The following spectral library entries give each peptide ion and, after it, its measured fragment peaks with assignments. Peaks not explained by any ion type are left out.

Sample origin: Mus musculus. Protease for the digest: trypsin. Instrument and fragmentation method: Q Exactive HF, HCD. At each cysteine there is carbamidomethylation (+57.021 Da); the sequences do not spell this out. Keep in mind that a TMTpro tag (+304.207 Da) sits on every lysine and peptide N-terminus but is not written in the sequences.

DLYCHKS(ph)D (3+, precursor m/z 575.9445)
136.0758 607 [immonium Y]
270.1021 56 [int. CH-CO]
298.0971 105 [int. CH]
305.2145 591 [tag ion]
386.7172 159 [y4-H3PO4^2]
420.2415 1000 [b1]
435.7054 47 [y4^2]
466.7326 45 [y5-H3PO4^2]
505.3311 126 [a2]
533.3259 977 [b2]
543.2861 32 [p-H3PO4^3]
570.3685 122 [int. HK]
574.2453 34 [int. LYCH]
604.8077 66 [y7-H3PO4^2]
635.3692 418 [y3-H3PO4]
668.3947 197 [a3]
696.3893 695 [b3]
772.4280 102 [y4-H3PO4]
828.4259 195 [a4]
856.4203 419 [b4]
932.4599 54 [y5-H3PO4]
993.4805 35 [b5]
1095.5192 33 [y6-H3PO4]
Confidence in the match: 0.99

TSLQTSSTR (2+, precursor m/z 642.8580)
157.1086 87 [y1-H2O]
158.0926 339 [y1-NH3]
175.1191 1000 [y1]
259.1402 166 [y2-NH3]
276.1665 136 [y2]
305.2145 217 [tag ion]
346.1724 85 [y3-NH3]
363.1988 91 [y3]
406.2622 199 [b1]
450.2309 161 [y4]
475.2843 160 [b2-H2O]
493.2944 325 [b2]
551.2797 128 [y5]
588.3680 87 [b3-H2O]
606.3791 300 [b3]
633.8517 88 [p-H2O^2]
679.3379 105 [y6]
734.4376 269 [b4]
792.4199 87 [y7]
835.4855 97 [b5]
879.4548 151 [y8]
Confidence in the match: 0.99

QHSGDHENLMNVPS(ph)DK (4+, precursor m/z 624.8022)
246.0906 32 [int. MN]
265.0585 45 [int. PS(ph)]
267.1088 32 [int. HE]
285.6695 34 [b2^2]
305.2143 150 [tag ion]
363.1408 38 [int. HEN-H2O]
365.8421 33 [b7^3]
366.7139 162 [y4-H3PO4^2]
381.1516 59 [int. HEN]
403.8570 291 [b8^3]
405.2776 38 [a1]
415.2111 56 [b5^2]
415.7022 280 [y4^2]
433.2730 197 [b1]
441.5517 40 [b9^3]
451.3198 466 [y1]
474.7340 49 [b6-H2O^2]
483.7392 224 [b6^2]
494.2351 34 [int. HENL]
539.2554 65 [b7-H2O^2]
542.3378 42 [a2]
548.2606 347 [b7^2]
566.3470 153 [y2]
570.3319 136 [b2]
596.2769 165 [b8-H2O^2]
605.2821 1000 [b8^2]
635.3685 256 [y3-H3PO4]
652.8188 73 [b9-H2O^2]
657.3643 48 [b3]
661.8242 526 [b9^2]
727.3449 79 [b10^2]
732.4213 271 [y4-H3PO4]
733.3461 56 [y3]
775.8538 50 [b11-NH3^2]
784.3661 168 [b11^2]
829.4124 267 [b5]
966.4714 34 [b6]
Confidence in the match: 0.99

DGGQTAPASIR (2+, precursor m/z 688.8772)
141.1023 53 [int. AP-CO]
157.1085 65 [y1-H2O]
158.0926 110 [y1-NH3]
169.0974 72 [int. AP]
173.1285 86 [int. SI-CO]
175.1191 605 [y1]
201.1236 46 [int. SI]
238.1188 91 [int. PAS-H2O]
256.1291 104 [int. PAS]
288.2032 61 [y2]
305.2144 149 [tag ion]
358.2084 48 [y7^2]
369.2135 42 [int. PASI]
375.2354 68 [y3]
420.2415 204 [b1]
526.2985 178 [y5-NH3]
534.2847 61 [b3]
543.3251 207 [y5]
614.3625 134 [y6]
662.3432 105 [b4]
715.4110 56 [y7]
745.3806 84 [b5-H2O]
763.3911 124 [b5]
816.4175 88 [b6-H2O]
834.4287 179 [b6]
939.4993 63 [y10-H2O]
957.5120 1000 [y10]
Confidence in the match: 0.99

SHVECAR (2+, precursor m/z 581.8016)
157.1085 108 [y1-H2O]
158.0925 276 [y1-NH3]
175.1191 1000 [y1]
229.1296 74 [y2-NH3]
246.1562 207 [y2]
305.2145 189 [tag ion]
348.1668 122 [int. HVE-H2O]
366.1772 75 [int. HVE]
379.2117 318 [b4^2]
389.1472 76 [int. VEC]
389.1610 174 [y3-NH3]
392.2464 390 [b1]
406.1867 842 [y3]
459.2271 133 [b5^2]
501.3109 192 [a2]
511.2949 161 [b2-H2O]
529.3055 839 [b2]
535.2295 196 [y4]
600.3790 154 [a3]
628.3741 285 [b3]
634.2980 220 [y5]
754.3308 121 [y6-NH3]
757.4166 208 [b4]
771.3570 222 [y6]
Confidence in the match: 0.99